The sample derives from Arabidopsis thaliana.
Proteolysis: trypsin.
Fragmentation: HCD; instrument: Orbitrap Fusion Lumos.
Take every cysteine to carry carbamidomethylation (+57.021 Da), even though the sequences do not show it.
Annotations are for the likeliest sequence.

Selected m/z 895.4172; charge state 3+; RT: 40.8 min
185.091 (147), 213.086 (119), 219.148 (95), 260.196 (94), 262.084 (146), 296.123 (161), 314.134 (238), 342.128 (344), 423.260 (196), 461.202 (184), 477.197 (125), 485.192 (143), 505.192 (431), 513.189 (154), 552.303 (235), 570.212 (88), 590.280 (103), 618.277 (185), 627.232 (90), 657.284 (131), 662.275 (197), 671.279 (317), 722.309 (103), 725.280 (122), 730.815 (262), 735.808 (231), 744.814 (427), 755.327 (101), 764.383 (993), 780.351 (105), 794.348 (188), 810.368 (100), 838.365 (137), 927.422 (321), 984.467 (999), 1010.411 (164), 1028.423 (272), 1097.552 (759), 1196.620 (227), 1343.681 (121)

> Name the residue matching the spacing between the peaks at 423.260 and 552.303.
The gap amounts to 129.043; the matching residue is glutamate (E) at residue mass 129.043.

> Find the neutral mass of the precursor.
In daltons, 2683.230, from (m/z − 1.00728) × 3.

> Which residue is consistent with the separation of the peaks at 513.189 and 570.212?
The spacing of 57.023 matches glycine (G), whose residue mass is 57.021.

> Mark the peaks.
[(260.20, "y2+ +IK"), (423.26, "y3+ +Y"), (552.30, "y4+ +E"), (764.38, "y6+ +PD"), (984.47, "y8+ +GY"), (1097.55, "y9+ +L"), (1196.62, "y10+ +V"), (1343.68, "y11+ +F"), (262.08, "b2+ +TC"), (513.19, "b4+ +NH"), (570.21, "b5+ +G"), (627.23, "b6+ +G"), (755.33, "b7+ +K"), (1028.42, "b10+ +GDT"), (671.28, "b13++ +PSE"), (744.81, "b14++ +F"), (794.35, "b15++ +V"), (1010.41, "b10-H2O+"), (662.28, "b13-H2O++"), (735.81, "b14-H2O++"), (485.19, "a4+"), (185.09, "int(PS)"), (213.09, "int(PD)"), (296.12, "int(DTP-H2O)"), (314.13, "int(DTP)"), (342.13, "int(PDE)"), (461.20, "int(PSEF)"), (505.19, "int(YPDE)"), (618.28, "int(PDEYI)")]

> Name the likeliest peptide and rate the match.
TCNHGGKGDTPSEFVLGYPDEYIK [near certain]

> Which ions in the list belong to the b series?
b2, b4, b5, b6, b7, b10, b13, b14 and b15.

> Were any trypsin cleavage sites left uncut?
n = 1; after K7.